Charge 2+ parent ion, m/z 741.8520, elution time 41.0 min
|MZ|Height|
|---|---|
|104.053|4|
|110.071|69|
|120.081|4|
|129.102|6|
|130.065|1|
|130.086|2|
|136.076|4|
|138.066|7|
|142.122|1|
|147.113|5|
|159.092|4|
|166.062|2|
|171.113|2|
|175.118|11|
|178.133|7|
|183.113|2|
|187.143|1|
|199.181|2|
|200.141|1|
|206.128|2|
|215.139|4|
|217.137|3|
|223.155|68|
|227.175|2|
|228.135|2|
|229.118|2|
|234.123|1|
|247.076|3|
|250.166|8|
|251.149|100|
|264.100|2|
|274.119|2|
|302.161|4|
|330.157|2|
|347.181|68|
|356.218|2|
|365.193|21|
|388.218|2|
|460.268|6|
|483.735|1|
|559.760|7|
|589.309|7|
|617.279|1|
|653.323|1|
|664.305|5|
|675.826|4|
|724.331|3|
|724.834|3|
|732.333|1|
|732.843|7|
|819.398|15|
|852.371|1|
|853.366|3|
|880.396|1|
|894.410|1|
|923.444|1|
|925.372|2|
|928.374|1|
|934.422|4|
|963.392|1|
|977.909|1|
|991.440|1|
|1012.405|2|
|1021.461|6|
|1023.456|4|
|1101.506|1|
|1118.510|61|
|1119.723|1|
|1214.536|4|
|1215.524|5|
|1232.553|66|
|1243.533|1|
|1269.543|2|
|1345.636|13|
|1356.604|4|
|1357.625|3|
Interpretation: HLNPSDTEEWVR, confident, 99%
Modified residues: none; Calculated mass: 1481.6899 Da; Precursor mass error: -0.3 ppm; Matched intensity: 80%; From protein: General transcription factor 3C polypeptide 3 (GTF3C3, Q9Y5Q9); Protein positions: 211-222; Precursor neutral mass: 1481.689 Da
Assigned peaks: 110.071 [Imm-H], 159.092 [Imm-W], 175.118 [y1], 200.141 [LN-CO internal], 223.155 [a2], 228.135 [LN internal], 251.149 [b2], 347.181 [b3-H2O], 365.193 [b3], 460.268 [y3], 559.760 [y9++], 589.309 [y4], 664.305 [b6], 732.843 [prec-H2O++], 819.398 [y6], 934.422 [y7], 1021.461 [y8], 1118.510 [y9], 1214.536 [y10-H2O], 1215.524 [y10-NH3], 1232.553 [y10], 1345.636 [y11]

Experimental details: Sample species: Homo sapiens. Conditions of this sample: strain: K562; treatment: none (nuclear proteome); extract: nuclear extract, FASP digest; method: label-free, SAX fractionation; fraction: SAX pH 4. Ions fragmented via HCD.